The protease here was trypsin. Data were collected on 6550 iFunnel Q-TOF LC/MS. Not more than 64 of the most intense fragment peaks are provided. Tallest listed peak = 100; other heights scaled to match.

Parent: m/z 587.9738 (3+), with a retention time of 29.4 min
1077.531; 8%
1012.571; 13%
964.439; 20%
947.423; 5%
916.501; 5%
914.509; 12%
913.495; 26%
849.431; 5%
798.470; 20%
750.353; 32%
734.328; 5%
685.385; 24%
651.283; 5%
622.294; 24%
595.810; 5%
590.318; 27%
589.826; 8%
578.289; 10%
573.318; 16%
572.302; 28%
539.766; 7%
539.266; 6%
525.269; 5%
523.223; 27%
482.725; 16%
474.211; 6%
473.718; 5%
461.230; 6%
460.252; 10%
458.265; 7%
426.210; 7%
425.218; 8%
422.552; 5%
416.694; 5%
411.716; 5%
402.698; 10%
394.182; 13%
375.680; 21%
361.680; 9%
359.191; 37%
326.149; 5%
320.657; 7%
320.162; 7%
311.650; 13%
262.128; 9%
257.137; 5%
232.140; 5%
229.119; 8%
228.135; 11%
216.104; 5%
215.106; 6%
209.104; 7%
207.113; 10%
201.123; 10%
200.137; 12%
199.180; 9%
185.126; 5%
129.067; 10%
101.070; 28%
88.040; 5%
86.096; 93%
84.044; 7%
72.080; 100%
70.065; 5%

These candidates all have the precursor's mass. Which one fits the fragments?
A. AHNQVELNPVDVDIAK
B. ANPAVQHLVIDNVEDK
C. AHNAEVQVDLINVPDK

C, peptide AHNAEVQVDLINVPDK. Matched b and y ions: 1 for A, 0 for B and 21 for C.

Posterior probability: 99%
Assigned peaks:
m/z 70.065: imm P
m/z 72.080: imm V
m/z 84.044: imm E-H2O
m/z 86.096: imm L/I
m/z 88.040: imm D
m/z 101.070: imm Q
m/z 200.137: int. VQ-CO
m/z 201.123: int. EV-CO
m/z 209.104: b2
m/z 228.135: int. VQ
m/z 229.119: int. EV
m/z 311.650: b6(2+)
m/z 359.191: y3
m/z 375.680: b7(2+)
m/z 394.182: b4
m/z 416.694: b8-NH3(2+)
m/z 425.218: b8(2+)
m/z 458.265: y4
m/z 473.718: b9-H2O(2+)
m/z 474.211: b9-NH3(2+)
m/z 482.725: b9(2+)
m/z 523.223: b5
m/z 539.266: b10(2+)
m/z 539.766: b10(2+) 13C
m/z 572.302: y5
m/z 595.810: b11(2+)
m/z 622.294: b6
m/z 685.385: y6
m/z 750.353: b7
m/z 798.470: y7
m/z 849.431: b8
m/z 913.495: y8
m/z 947.423: b9-NH3
m/z 964.439: b9
m/z 1012.571: y9
m/z 1077.531: b10